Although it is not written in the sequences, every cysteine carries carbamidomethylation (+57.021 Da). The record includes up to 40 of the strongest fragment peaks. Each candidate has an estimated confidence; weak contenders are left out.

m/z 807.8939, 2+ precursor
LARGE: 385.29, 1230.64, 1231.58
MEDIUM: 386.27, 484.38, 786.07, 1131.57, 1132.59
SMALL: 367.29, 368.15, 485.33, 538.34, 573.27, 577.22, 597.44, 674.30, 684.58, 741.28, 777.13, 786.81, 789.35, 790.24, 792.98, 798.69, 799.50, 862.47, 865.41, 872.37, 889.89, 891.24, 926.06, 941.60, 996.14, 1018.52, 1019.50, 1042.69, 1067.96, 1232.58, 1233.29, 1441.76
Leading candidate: (-17.03)-QAM(+15.99)NETSEQLVPIR
Certainty: 0.90
Not ruled out: none
Mods: cyclisation to pyroglutamate on the N-terminus and oxidation on M3 | Calculated monoisotopic mass: 1613.7719 Da | Share of listed intensity explained: 75% | Measured neutral mass: 1613.773 Da | Residues whose order the peaks leave open: Q1-E5, S7-Q9, P12-R14
Fragment ions: y3 at 385.29; y4 at 484.38; y5 at 597.44; b5 at 573.27; b6 at 674.30; b9 at 1018.52; b10 at 1131.57; b11 at 1230.64; y3-H2O at 367.29; b8-H2O at 872.37; y3 M+1 at 386.27; y4 M+1 at 485.33; b10 M+1 at 1132.59; b11 M+1 at 1231.58

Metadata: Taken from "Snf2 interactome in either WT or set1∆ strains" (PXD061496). Sampled organism(s): Saccharomyces cerevisiae. Sample details: material: Snf2-GFP affinity purification; extract: GFP nanobody pull-down, in-gel trypsin digest. For digestion, trypsin was used. What were the spectra measured on? Orbitrap Fusion. Fragment masses are of low resolution, good to about 0.5 m/z.